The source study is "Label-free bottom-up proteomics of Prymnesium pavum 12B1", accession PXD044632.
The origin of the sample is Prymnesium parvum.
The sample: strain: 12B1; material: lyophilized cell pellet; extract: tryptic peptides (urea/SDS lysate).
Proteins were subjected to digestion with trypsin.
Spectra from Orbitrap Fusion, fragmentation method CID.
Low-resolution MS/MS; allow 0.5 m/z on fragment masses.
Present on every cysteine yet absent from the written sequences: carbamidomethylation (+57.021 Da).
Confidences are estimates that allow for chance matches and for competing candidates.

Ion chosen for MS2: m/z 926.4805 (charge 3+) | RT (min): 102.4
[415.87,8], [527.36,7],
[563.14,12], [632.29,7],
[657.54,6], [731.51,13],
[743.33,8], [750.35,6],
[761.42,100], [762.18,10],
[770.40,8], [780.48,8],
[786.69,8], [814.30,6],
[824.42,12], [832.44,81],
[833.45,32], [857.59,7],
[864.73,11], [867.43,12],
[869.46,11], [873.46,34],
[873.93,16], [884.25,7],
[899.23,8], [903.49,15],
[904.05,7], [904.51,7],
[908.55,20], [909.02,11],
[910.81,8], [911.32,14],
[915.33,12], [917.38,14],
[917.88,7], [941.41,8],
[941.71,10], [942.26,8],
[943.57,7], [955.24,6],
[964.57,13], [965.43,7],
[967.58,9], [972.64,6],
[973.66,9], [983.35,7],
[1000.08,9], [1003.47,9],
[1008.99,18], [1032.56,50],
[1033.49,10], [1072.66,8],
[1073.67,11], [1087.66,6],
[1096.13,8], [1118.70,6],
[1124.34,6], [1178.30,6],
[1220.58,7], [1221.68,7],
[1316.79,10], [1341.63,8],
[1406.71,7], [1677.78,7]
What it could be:
1. EYLAKPSDVPFTLANVTVAPEM[Oxidation]LQK, probability 90%
PTMs: oxidation on M22 | Precursor error: -5.8 ppm | Explained intensity: 51% | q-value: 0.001 | Observed mass: 2776.420 Da
Peak annotations: 731.51 [b13++], 743.33 [y6-H2O], 761.42 [y6], 814.30 [y7-H2O], 832.44 [y7], 833.45 [y7 iso1], 864.73 [b16-H2O++], 873.46 [b16++], 964.57 [b18-H2O++], 973.66 [b18++], 1000.08 [b19-H2O++], 1003.47 [b9], 1008.99 [b19++], 1032.56 [y9], 1033.49 [y9 iso1], 1072.66 [a10], 1316.79 [y12], 1677.78 [y15]